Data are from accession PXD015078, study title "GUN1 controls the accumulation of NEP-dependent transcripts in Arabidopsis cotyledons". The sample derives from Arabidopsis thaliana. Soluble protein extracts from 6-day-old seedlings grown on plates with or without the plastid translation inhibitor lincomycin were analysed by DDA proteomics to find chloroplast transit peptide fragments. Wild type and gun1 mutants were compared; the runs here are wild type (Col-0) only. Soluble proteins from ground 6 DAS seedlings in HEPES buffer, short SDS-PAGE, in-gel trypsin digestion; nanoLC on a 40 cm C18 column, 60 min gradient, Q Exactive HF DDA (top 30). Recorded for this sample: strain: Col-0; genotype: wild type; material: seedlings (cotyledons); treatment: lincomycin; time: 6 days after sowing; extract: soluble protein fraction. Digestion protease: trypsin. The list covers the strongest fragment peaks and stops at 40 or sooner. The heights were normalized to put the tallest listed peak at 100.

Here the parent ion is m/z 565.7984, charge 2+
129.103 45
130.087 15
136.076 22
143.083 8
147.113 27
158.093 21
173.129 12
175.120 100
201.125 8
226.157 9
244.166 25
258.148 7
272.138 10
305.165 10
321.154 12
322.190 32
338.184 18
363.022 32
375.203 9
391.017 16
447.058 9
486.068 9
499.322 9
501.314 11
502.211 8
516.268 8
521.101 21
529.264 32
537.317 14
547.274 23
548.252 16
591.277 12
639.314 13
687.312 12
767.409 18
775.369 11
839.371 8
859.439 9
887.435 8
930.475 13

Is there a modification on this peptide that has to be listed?
Nope.

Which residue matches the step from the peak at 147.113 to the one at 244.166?
Gap 97.053: proline (P), residue mass 97.053.

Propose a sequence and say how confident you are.
1. VTYKEEHPK - confident, 99%

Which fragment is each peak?
129.10: y1-H2O, 130.09: y1-NH3, 136.08: imm(Y), 147.11: y1, 173.13: a2, 201.13: b2, 226.16: y2-H2O, 244.17: y2, 375.20: y6-H2O++, 516.27: y8++, 639.31: y5, 767.41: y6, 859.44: a7, 887.44: b7, 930.48: y7

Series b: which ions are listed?
b2 and b7.